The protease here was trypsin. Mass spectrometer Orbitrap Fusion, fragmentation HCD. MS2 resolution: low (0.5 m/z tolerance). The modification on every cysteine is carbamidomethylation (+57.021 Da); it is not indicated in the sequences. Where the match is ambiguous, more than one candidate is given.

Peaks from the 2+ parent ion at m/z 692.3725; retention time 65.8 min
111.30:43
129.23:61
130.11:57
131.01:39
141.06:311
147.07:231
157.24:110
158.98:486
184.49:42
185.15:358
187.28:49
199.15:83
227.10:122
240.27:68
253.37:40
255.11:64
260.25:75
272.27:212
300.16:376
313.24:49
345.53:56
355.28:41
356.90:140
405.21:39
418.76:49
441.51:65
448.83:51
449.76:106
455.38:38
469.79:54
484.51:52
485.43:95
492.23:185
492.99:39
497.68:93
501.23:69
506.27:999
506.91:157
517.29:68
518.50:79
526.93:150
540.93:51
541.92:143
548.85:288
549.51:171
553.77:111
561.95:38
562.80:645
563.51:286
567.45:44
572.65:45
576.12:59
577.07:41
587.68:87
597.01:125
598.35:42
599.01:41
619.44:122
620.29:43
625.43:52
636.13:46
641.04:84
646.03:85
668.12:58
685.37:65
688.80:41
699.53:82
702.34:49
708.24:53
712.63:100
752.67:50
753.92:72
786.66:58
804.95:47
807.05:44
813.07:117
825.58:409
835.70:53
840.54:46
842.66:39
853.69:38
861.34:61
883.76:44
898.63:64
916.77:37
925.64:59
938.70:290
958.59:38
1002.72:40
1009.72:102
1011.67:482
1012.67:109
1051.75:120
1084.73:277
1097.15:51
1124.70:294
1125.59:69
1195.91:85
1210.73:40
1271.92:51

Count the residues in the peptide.
Peptide length = 14 residues.

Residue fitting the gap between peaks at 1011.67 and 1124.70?
A residue mass of 113.08, that of leucine or isoleucine (L/I), matches the observed gap of 113.03.

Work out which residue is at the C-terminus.
Glycine (G).

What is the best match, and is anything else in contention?
IWGADRPSGALLAG (prob. 0.99)

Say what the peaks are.
147.07 is y2, 158.98 is imm. W, 260.25 is y3, 272.27 is a2, 300.16 is b2, 355.28 is y4-H2O, 501.23 is y6, 506.27 is b10²⁺, 562.80 is b11²⁺, 619.44 is b12²⁺, 685.37 is y8, 699.53 is b6, 1011.67 is b10, 1012.67 is b10 13C, 1084.73 is y12, 1124.70 is b11, 1125.59 is b11 13C

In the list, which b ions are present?
b2, b6, b10, b11 and b12.

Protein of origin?
Ribosomal silencing factor RsfS (rsfS, A0AAX3WRM9), residues 115 to 128.

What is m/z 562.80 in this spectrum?
mz=562.80; ion=b11²⁺; description=the first 11 residues (IWGADRPSGAL), charge 2+

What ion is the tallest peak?
mz=506.27; ion=b10²⁺; description=the first 10 residues (IWGADRPSGA), charge 2+